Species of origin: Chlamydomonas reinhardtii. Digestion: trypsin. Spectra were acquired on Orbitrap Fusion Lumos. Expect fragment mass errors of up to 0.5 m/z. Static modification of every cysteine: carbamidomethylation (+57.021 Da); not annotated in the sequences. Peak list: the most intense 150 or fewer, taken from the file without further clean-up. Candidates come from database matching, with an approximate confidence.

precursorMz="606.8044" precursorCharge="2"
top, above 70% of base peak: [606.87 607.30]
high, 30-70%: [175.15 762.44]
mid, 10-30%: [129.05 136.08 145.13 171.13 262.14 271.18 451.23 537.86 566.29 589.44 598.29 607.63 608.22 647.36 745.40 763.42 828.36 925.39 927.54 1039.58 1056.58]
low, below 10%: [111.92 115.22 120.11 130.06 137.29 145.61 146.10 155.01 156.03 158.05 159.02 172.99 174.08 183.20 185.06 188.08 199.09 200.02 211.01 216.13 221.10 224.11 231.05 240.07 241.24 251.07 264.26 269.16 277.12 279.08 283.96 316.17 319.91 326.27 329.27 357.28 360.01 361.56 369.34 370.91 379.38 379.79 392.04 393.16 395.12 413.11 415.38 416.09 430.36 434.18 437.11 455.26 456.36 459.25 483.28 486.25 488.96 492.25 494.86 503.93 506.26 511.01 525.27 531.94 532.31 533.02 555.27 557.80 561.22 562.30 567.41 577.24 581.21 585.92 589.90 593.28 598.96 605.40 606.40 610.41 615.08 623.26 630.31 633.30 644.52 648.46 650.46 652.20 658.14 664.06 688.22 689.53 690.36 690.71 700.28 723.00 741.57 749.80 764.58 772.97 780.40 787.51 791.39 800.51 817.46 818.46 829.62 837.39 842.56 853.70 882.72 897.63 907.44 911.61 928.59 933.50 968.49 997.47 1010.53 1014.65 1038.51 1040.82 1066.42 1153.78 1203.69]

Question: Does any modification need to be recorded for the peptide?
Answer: No reportable modification.

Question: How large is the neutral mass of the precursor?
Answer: It comes to 1211.594 Da, via (m/z − 1.00728) × 2.

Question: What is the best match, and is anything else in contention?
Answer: REVFDDYLR
Confidence: firm

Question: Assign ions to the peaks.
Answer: 762.44 b6 | 175.15 y1 | 451.23 y3 | 647.36 b5 | 598.29 parent-H2O++ | 136.08 imm. Y | 129.05 a1 | 925.39 b7 | 566.29 y4 | 828.36 y6 | 1056.58 y8 | 927.54 y7 | 357.28 a3 | 532.31 b4 | 1038.51 b8 | 120.11 imm. F | 928.59 y7 isotope | 907.44 b7-H2O | 567.41 y4 isotope | 269.16 b2-NH3 | 648.46 b5 isotope